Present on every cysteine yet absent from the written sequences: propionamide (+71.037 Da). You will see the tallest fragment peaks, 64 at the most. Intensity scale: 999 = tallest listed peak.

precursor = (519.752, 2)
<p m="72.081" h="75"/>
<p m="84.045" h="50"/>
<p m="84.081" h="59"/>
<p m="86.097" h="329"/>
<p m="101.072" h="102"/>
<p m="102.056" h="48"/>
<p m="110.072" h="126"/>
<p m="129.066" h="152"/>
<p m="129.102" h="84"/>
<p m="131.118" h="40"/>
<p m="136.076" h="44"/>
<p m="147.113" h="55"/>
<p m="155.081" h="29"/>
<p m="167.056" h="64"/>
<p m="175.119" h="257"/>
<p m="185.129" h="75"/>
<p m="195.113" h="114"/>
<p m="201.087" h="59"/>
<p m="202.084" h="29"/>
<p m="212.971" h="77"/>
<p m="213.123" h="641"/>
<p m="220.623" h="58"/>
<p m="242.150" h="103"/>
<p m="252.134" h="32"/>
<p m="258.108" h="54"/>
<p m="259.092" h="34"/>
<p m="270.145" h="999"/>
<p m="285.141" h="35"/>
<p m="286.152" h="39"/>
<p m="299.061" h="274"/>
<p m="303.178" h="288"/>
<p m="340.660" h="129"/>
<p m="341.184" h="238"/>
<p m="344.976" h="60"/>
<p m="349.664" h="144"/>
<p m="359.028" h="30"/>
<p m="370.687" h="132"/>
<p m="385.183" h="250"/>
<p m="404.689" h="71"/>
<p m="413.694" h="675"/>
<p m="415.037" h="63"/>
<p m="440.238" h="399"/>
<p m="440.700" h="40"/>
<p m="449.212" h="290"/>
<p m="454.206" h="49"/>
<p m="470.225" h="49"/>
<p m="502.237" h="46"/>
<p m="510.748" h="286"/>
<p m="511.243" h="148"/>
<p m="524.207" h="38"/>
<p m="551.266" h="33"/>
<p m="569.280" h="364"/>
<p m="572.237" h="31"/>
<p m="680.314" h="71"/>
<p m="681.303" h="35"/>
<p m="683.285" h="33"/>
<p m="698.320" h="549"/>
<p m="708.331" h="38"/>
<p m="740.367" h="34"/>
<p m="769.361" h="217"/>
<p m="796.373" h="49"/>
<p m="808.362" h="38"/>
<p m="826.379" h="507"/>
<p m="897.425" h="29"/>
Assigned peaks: 84.045: imm(E-H2O); 86.097: imm(L/I); 101.072: imm(Q); 102.056: imm(E); 110.072: imm(H); 129.066: internal AG; 175.119: y1; 185.129: a2; 195.113: b2-H2O; 201.087: internal AE; 213.123: b2; 242.150: a3; 252.134: b3-H2O; 258.108: internal GAE; 259.092: internal EE; 270.145: b3; 285.141: y4²⁺; 286.152: y2-NH3; 303.178: y2; 340.660: y5-H2O²⁺; 341.184: b4; 349.664: y5²⁺; 385.183: y6²⁺; 404.689: y7-H2O²⁺; 413.694: y7²⁺; 440.238: y3; 440.700: y8-NH3²⁺; 449.212: y8²⁺; 470.225: b5; 510.748: precursor-H2O²⁺; 511.243: precursor-NH3²⁺; 524.207: internal EEHQ; 551.266: y4-H2O; 569.280: y4; 680.314: y5-H2O; 698.320: y5; 769.361: y6; 808.362: y7-H2O; 826.379: y7; 897.425: y8
Best match: (fo)-LAGAEEHQR
P(correct): 90%
Modifications: formylation on the N-terminus
Intensity explained: 84%
Protein match: Serine hydroxymethyltransferase (SHMT1, A0A140T896)
Organism: Bos taurus
Precursor neutral mass: 1037.489 Da
Order taken from the database: none

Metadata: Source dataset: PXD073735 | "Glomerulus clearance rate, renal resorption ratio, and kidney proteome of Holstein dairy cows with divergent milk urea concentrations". Organism(s): Bos taurus. Conditions of this sample: strain: German Holstein; material: kidney cortex and medulla; medium: total mixed ration, 15% crude protein. Protein digestion was performed with trypsin. Acquisition instrument: Q Exactive HF.